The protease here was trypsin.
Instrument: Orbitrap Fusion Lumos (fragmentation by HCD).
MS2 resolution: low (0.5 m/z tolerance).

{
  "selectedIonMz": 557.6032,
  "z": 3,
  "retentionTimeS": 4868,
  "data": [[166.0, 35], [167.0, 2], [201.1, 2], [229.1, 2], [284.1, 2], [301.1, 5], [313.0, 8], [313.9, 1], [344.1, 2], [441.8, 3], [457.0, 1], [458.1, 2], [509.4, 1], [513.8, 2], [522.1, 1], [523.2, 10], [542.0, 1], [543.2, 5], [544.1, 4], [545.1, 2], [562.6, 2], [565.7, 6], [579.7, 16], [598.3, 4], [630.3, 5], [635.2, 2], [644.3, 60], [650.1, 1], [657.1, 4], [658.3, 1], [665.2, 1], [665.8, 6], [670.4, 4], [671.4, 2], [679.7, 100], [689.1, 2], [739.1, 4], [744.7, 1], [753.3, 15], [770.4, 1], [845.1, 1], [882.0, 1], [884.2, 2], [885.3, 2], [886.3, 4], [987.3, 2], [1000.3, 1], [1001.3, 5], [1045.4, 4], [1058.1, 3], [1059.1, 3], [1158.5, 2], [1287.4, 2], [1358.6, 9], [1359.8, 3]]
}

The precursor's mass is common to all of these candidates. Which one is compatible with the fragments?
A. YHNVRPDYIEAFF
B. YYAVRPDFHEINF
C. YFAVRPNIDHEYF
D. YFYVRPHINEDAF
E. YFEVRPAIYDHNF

A, sequence YHNVRPDYIEAFF.

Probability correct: 99%
Labelled peaks:
y1: 166.0
b2: 301.1
y2: 313.0
b7²⁺: 441.8
b8²⁺: 523.2
b9²⁺ or y9²⁺: 579.7
b10²⁺: 644.3
b5: 670.4
b5 iso1: 671.4
b11²⁺: 679.7
b12²⁺: 753.3
y7-H2O: 886.3
y8: 1001.3
b8: 1045.4
b9: 1158.5
b10: 1287.4
b11: 1358.6
b11 iso1: 1359.8